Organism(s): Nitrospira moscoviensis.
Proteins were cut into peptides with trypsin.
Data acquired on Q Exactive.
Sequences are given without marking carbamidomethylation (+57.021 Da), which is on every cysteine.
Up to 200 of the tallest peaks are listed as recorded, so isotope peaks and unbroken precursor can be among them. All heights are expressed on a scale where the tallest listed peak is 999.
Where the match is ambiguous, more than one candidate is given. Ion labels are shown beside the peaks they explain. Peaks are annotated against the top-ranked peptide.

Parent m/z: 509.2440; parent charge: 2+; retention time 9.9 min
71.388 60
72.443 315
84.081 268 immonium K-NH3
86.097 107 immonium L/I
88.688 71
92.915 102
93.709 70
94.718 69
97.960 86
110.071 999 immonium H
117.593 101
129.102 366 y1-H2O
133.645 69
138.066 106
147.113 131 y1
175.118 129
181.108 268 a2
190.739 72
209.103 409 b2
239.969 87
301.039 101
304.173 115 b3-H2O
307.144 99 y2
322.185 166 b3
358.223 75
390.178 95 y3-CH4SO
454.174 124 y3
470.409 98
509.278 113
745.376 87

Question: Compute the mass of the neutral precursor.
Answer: It comes to 1016.473 Da, via (m/z − 1.00728) × 2.

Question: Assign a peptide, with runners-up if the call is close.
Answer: HAILEM[Oxidation]CK, secure, 99%